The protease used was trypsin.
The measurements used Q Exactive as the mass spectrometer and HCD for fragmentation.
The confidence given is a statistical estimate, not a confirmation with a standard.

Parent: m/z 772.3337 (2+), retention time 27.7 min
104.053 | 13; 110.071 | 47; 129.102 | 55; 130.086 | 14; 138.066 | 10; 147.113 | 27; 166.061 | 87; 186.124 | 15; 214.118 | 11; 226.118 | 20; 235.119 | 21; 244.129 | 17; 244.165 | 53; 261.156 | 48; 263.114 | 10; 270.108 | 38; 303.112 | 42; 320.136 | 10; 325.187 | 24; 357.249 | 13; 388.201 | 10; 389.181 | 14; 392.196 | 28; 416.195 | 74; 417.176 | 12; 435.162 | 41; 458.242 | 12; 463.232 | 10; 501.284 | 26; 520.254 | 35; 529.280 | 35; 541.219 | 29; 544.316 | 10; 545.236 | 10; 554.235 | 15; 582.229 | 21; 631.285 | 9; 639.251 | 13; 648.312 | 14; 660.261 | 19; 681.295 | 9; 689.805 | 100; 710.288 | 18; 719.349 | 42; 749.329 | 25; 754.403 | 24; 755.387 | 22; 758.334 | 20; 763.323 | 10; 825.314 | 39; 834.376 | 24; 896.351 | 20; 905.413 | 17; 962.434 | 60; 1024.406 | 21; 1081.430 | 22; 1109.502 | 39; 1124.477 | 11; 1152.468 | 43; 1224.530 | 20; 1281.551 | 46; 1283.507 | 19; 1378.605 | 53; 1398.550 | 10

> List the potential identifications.
[Formyl]-HPGDFGADAQGAMNK
Certainty: 90%
Competing matches: none

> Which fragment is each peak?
{"imm. M": 104.053, "imm. H": 110.071, "y1-H2O": 129.102, "y1-NH3": 130.086, "a1": 138.066, "y1": 147.113, "b1": 166.061, "a2": 235.119, "y2-NH3": 244.129, "y2": 261.156, "b2": 263.114, "internal-PGD": 270.108, "b3": 320.136, "y3": 392.196, "internal-PGDF": 417.176, "b4": 435.162, "y4": 463.232, "y5": 520.254, "b11++": 541.219, "internal-PGDFGA": 545.236, "a5": 554.235, "b5": 582.229, "y6-NH3": 631.285, "b6": 639.251, "y6": 648.312, "y14-NH3++": 681.295, "y14++": 689.805, "b7": 710.288, "y7": 719.349, "prec-H2O++": 763.323, "b8": 825.314, "y8": 834.376, "b9": 896.351, "y9": 905.413, "y10": 962.434, "b10": 1024.406, "b11": 1081.430, "y11": 1109.502, "a12": 1124.477, "b12": 1152.468, "y12": 1224.530, "y13": 1281.551, "b13": 1283.507, "y14": 1378.605}

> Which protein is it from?
Myoglobin (MB, P02144), residues 120 to 134.